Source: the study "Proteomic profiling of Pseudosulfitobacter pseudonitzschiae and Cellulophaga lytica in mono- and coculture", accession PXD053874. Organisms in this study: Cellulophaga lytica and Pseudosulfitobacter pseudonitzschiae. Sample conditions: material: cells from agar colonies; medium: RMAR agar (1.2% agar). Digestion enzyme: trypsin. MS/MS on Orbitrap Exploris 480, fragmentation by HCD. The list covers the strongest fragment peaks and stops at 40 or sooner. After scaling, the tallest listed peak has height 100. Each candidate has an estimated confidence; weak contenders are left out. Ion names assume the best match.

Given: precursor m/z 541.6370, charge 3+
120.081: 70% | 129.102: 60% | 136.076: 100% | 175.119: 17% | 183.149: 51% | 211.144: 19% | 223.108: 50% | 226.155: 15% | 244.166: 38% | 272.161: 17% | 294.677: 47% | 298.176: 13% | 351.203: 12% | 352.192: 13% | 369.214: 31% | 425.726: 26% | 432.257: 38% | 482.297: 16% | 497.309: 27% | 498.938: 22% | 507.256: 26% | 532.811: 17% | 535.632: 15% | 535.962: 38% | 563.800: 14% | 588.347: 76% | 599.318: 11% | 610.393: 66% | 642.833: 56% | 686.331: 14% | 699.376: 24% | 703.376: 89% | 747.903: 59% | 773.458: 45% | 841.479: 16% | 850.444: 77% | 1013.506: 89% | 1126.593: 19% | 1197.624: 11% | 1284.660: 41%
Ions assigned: 175.119 [y1 +R]; 432.257 [y3 +KE]; 588.347 [y5 +GV]; 294.677 [y5++]; 703.376 [y6 +D]; 352.192 [y6++]; 850.444 [y7 +F]; 425.726 [y7++]; 1013.506 [y8 +Y]; 507.256 [y8++]; 1126.593 [y9 +I]; 563.800 [y9++]; 1197.624 [y10 +A]; 599.318 [y10++]; 1284.660 [y11 +S]; 642.833 [y11++]; 699.376 [y12++ +I]; 747.903 [y13++ +P]; 498.938 [y13+++]; 226.155 [b2 +KP]; 497.309 [b5 +ISA]; 610.393 [b6 +I]; 773.458 [b7 +Y]; 535.632 [precursor-H2O+++]; 535.962 [precursor-NH3+++]; 183.149 [PI-CO internal]; 211.144 [PI internal]; 272.161 [ISA internal]; 298.176 [PIS internal]; 369.214 [PISA internal]; 482.297 [PISAI internal]; 120.081 [imm(F)]; 136.076 [imm(Y)]
Possible peptides: {"KPISAIYFDGVKER": "99%"}
Modified residues: none; Chemical formula: C75H119N19O21; Mass error: +3.9 ppm; Bonds covered: 11 of 13; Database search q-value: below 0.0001; Protein: DNA topoisomerase (ATP-hydrolyzing) (Celly_2984, F0RCR9); Taxon: Cellulophaga lytica